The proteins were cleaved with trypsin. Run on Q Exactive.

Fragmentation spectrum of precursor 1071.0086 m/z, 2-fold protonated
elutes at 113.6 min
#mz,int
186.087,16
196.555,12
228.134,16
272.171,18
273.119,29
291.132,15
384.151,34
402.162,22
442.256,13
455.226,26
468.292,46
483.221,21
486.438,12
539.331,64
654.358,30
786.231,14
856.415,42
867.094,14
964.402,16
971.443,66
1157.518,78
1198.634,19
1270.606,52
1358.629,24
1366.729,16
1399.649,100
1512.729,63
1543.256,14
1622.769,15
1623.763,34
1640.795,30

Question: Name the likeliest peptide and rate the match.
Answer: ESGQVQIELWDSDDAPVPR
Conf.: high

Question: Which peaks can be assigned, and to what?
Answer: 186.087 int(GQ), 228.134 int(QV), 272.171 y(2), 273.119 int(SGQ), 384.151 b(4)-H2O, 402.162 b(4), 468.292 y(4), 483.221 b(5)-H2O, 539.331 y(5), 654.358 y(6), 856.415 y(8), 971.443 y(9), 1157.518 y(10), 1270.606 y(11), 1399.649 y(12), 1512.729 y(13), 1622.769 y(14)-H2O, 1623.763 y(14)-NH3, 1640.795 y(14)